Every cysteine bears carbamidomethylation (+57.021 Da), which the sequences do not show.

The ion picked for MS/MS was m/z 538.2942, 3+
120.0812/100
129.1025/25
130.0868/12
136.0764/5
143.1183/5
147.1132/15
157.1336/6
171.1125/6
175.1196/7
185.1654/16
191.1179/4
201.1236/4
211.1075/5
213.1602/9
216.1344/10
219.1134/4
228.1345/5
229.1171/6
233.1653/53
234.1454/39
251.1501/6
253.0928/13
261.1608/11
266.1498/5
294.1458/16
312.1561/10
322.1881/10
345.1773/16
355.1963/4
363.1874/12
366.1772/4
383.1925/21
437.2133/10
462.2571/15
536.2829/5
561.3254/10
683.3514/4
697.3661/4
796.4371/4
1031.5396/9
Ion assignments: [(147.1132, "y1"), (234.1454, "y2"), (363.1874, "y3"), (462.2571, "y4"), (561.3254, "y5"), (1031.5396, "y9"), (261.1608, "b2"), (697.3661, "b6"), (796.4371, "b7"), (129.1025, "y1-H2O"), (130.0868, "y1-NH3"), (216.1344, "y2-H2O"), (345.1773, "y3-H2O"), (233.1653, "a2"), (191.1179, "int. FA-CO"), (201.1236, "int. VE-CO"), (211.1075, "int. VE-H2O"), (219.1134, "int. FA"), (228.1345, "int. VQ"), (229.1171, "int. VE"), (251.1501, "int. LH"), (253.0928, "int. HD"), (322.1881, "int. ALH"), (366.1772, "int. LHD"), (437.2133, "int. ALHD"), (120.0812, "Imm-F")]
Interpretation: LFALHDVQQVVESK
Certainty: secure
Molecular formula: C73H117N19O22 | Precursor error: -0.8 ppm | Intensity explained: 78% | Backbone bonds with an ion: 9 of 13 | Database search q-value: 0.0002 | Taxon: Sordaria macrospora | Precursor neutral mass: 1611.861 Da

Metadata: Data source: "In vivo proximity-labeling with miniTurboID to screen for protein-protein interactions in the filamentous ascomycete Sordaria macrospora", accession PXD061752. The sample was obtained from Sordaria macrospora. Sample conditions: material: mycelium, biotin affinity-enriched proteins; medium: Biomalt maize medium. The digestion used trypsin. Instrument of acquisition: Q Exactive HF. Peaks come from MaxQuant's processed lists, in which most multiply charged fragments are given as 1+.